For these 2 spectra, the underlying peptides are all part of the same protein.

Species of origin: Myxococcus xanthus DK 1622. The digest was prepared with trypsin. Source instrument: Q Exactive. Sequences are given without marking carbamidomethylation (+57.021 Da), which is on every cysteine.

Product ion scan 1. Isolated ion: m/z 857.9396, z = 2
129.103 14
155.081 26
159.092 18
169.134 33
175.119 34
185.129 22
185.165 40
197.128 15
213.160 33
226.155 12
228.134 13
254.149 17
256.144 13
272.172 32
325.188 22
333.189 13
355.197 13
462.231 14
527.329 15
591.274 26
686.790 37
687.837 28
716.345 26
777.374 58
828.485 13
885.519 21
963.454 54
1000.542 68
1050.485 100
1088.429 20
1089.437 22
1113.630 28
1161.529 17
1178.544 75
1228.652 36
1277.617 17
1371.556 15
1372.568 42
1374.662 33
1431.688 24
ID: LGLGPVQSWSVEEASR
ID confidence: 99%
Annotation: 175.119 (y1), 333.189 (y3), 462.231 (y4), 591.274 (y5), 777.374 (y7), 963.454 (y8), 1050.485 (y9), 1178.544 (y10), 1277.617 (y11), 1374.662 (y12), 687.837 (y12^2), 1431.688 (y13), 716.345 (y13^2), 155.081 (GP internal), 169.134 (PV-28 internal), 197.128 (PV internal), 228.134 (VQ internal), 254.149 (GPV internal), 325.188 (PVQ internal), 159.092 (immonium W)

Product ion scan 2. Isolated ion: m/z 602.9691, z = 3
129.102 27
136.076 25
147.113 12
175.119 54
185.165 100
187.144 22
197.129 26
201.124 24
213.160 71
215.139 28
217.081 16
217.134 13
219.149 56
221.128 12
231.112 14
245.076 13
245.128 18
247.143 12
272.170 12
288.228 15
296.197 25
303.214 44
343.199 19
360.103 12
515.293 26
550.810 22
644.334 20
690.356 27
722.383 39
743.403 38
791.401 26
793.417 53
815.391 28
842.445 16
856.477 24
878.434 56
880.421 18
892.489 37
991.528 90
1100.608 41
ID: VFDEDTPFIVEPDKR
ID confidence: 99%
Annotation: 175.119 (y1), 303.214 (y2), 515.293 (y4), 644.334 (y5), 743.403 (y6), 1100.608 (y9), 550.810 (y9^2), 247.143 (b2), 219.149 (a2), 360.103 (DED internal)

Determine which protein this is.
Male sterility protein-like protein (MXAN_5469, Q1D161).

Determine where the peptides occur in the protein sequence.
VFDEDTPFIVEPDKR (116-130), LGLGPVQSWSVEEASR (237-252).

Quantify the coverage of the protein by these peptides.
Covered: 31 of 298 residues = 10%.